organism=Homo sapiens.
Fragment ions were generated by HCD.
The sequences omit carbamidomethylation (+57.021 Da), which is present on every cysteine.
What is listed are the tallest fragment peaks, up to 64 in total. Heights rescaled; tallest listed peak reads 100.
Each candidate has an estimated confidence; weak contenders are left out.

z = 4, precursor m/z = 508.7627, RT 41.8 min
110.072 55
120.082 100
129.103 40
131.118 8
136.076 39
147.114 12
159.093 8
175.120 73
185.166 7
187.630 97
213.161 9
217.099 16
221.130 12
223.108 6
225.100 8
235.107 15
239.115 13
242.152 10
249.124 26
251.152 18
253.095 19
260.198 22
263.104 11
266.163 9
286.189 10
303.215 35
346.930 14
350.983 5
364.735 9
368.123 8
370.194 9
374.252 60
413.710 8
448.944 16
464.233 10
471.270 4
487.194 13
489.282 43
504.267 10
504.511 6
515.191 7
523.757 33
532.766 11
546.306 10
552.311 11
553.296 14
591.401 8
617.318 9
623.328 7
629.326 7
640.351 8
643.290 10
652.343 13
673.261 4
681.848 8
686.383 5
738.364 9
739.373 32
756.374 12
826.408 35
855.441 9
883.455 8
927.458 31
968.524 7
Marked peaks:
y1	175.120
y2	303.215
y3	374.252
y3²⁺	187.630
y4	489.282
y5	652.343
y6	739.373
y6²⁺	370.194
y7	826.408
y7²⁺	413.710
y8	927.458
y8²⁺	464.233
y9²⁺	532.766
y14³⁺	552.311
b2	263.104
b4	515.191
b5	643.290
b6	756.374
b7	855.441
b8	968.524
b9²⁺	553.296
y2-NH3	286.189
y4-H2O	471.270
y9-H2O²⁺	523.757
y12-H2O²⁺	686.383
b6-H2O	738.364
b12-H2O²⁺	681.848
a2	235.107
a4	487.194
precursor-H2O⁴⁺	504.267
precursor-NH3⁴⁺	504.511
int. LV-CO	185.166
int. LV	213.161
int. DH-CO	225.100
int. HT	239.115
int. LH	251.152
int. DH	253.095
int. HK	266.163
int. DDH	368.123
Imm-H	110.072
Imm-F	120.082
Imm-Y	136.076
Likeliest peptide: FDDHKLVLHTSSYDAKR
Reliability: secure, 99%
Runners-up: none in contention
PTMs: none | Chemical formula: C90H138N26O28 | Theoretical neutral mass: 2031.0174 Da | Precursor mass error: +2.1 ppm | Intensity explained: 78% | Cleavages seen: 15 of 16 | Organism: Homo sapiens | Measured neutral mass: 2031.022 Da | Order taken from the database: F1-D2